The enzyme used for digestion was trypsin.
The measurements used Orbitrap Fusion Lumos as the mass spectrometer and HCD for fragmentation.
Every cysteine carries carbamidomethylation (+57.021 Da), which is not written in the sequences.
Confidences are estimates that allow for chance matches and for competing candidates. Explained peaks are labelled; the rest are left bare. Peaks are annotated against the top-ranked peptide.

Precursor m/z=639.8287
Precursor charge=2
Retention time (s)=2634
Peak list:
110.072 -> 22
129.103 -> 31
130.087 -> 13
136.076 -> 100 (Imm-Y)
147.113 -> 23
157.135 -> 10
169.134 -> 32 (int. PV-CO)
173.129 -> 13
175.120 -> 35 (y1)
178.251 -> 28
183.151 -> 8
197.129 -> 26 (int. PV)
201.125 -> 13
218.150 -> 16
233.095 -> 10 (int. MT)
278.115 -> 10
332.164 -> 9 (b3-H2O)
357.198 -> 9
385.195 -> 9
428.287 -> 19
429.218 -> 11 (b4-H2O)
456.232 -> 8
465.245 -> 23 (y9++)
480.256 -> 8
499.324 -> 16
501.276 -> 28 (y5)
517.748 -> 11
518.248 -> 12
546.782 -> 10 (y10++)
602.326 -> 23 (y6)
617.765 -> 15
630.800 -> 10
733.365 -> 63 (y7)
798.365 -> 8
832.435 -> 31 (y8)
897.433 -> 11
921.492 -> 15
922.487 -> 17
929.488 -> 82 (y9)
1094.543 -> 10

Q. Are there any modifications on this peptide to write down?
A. None.

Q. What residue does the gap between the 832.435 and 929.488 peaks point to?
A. Measured gap 97.053 versus residue mass 97.053: a match to proline (P).

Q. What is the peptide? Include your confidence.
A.
1. VSYPVMTPSAAR 99%

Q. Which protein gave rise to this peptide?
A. pre-crRNA processing endonuclease (Moth_0497, Q2RL62), residues 40 to 51; it is shared, with other genes numbering 2.